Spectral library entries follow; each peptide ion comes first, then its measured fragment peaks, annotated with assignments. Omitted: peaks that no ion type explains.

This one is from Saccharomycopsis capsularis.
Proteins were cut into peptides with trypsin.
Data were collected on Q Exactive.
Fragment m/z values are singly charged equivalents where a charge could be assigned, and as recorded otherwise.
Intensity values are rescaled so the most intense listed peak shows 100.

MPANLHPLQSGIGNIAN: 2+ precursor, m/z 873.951
104.053 40 immonium M
110.071 40 immonium H
133.060 41 y1
172.071 38 int(GN)
187.071 26 y2-NH3
200.139 29 int(NL-CO)
201.106 16 a2
204.098 35 y2
228.133 25 int(NL)
242.149 16 int(LQ)
283.139 25 int(PAN)
285.155 78 int(IGN)
299.170 17 y3-H2O
339.201 18 int(PLQ)
356.193 14 int(GNIA)
396.221 16 int(PANL)
533.279 37 int(PANLH)
636.322 27 a6
658.841 14 b13++
664.318 89 b6
707.356 21 b14-NH3++
1002.509 28 b9
1128.565 38 b11-H2O
1146.571 64 b11
1231.655 41 a12
1259.640 23 b12
1430.707 100 b14
1543.794 18 b15
Assignment confidence: 99%